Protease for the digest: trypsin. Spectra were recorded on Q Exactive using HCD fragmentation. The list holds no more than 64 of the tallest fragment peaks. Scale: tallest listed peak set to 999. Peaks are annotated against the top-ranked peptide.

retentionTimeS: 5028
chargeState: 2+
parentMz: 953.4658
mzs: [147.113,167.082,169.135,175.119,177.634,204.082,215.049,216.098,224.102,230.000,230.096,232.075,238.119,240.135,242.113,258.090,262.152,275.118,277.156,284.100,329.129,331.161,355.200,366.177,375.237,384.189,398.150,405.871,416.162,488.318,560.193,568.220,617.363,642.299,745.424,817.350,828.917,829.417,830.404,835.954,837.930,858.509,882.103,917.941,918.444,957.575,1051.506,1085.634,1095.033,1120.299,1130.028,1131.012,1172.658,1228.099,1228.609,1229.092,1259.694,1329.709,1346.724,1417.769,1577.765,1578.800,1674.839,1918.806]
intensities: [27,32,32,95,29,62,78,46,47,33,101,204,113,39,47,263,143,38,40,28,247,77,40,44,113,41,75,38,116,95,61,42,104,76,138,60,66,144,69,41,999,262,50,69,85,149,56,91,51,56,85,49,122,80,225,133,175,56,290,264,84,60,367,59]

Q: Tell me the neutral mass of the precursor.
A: 1904.917 Da; that is (m/z − 1.00728) times 2.

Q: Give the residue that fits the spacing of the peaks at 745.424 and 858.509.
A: Observed 113.085, residue mass 113.084, matched to leucine or isoleucine (L/I).

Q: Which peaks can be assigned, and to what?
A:
175.12	y1 +R
262.15	y2 +S
375.24	y3 +L
488.32	y4 +L
617.36	y5 +E
745.42	y6 +Q
858.51	y7 +L
957.58	y8 +V
1085.63	y9 +Q
1172.66	y10 +S
1259.69	y11 +S
1346.72	y12 +S
1417.77	y13 +A
1674.84	y15 +PC(+57.02)
837.93	y15++
917.94	y16++ +C(+57.02)
232.08	b2 +AC(+57.02)
329.13	b3 +P
560.19	b5 +C(+57.02)A
1329.71	y12-NH3
828.92	y15-H2O++
829.42	y15-NH3++
204.08	a2
216.10	int SQ
230.10	int C(+57.02)P-CO
258.09	int C(+57.02)P
416.16	int PC(+57.02)AS
918.44	y16++ isotope

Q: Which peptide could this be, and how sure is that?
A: AC(+57.02)PC(+57.02)ASSSQVLQELLSR - 99%

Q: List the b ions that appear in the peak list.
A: b2, b3 and b5.

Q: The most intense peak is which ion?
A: The ion observed at m/z 837.930 is y15++. It represents the last 15 residues (PCASSSQVLQELLSR), charge 2+.

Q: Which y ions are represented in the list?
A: y1, y2, y3, y4, y5, y6, y7, y8, y9, y10, y11, y12, y13, y15 and y16.